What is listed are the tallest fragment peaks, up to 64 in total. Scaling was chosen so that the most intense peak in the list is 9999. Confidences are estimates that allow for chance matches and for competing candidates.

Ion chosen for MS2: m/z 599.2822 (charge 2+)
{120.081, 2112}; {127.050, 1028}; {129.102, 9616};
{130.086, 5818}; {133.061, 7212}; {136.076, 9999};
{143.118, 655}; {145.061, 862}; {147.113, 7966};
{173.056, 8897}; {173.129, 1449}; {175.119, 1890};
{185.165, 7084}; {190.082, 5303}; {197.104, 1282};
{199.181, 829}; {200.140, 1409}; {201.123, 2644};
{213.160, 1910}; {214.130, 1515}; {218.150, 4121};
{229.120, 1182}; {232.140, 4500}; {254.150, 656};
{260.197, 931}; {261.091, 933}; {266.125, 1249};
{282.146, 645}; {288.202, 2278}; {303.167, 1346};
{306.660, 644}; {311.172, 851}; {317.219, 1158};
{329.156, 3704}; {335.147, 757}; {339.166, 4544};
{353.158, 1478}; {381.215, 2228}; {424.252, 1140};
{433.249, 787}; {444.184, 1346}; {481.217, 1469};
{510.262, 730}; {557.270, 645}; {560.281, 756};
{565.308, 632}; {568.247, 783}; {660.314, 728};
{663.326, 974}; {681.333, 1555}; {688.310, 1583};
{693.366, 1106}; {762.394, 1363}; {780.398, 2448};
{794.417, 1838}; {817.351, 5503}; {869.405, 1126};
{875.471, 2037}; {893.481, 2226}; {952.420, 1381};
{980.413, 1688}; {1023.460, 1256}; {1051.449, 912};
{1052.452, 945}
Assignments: 147.113 y1 +K | 218.150 y2 +A | 381.215 y3 +Y | 510.262 y4 +E | 869.405 y7 +DLM | 214.130 b2 +GR | 329.156 b3 +N[+0.9840] | 444.184 b4 +D | 557.270 b5 +L | 688.310 b6 +M | 817.351 b7 +E | 980.413 b8 +Y | 1051.449 b9 +A | 129.102 y1-H2O | 130.086 y1-NH3 | 200.140 y2-H2O | 201.123 y2-NH3 | 197.104 b2-NH3 | 660.314 a6 | 952.420 a8 | 1023.460 a9 | 136.076 imm Y | 1052.452 b9 13C
Peptide: GRN[+0.9840]DLMEYAK
Probability: 99%
Modifications: deamidation on N3 | Mass error: +0.2 ppm | Backbone bonds with an ion: 8 of 9 | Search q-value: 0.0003 | Protein: Argininosuccinate synthase (Ass1, P16460) | Residues the ladder does not order: G1-R2

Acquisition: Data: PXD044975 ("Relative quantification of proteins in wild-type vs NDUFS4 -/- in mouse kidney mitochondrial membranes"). Material from Mus musculus was analysed. Experimental condition: material: kidney mitochondrial membranes; genotype: Ndufs4 knockout (-/-); health: Leigh syndrome model; time: age 4-5 weeks. Enzyme used for proteolysis: trypsin. Which instrument and fragmentation? Q Exactive HF and HCD.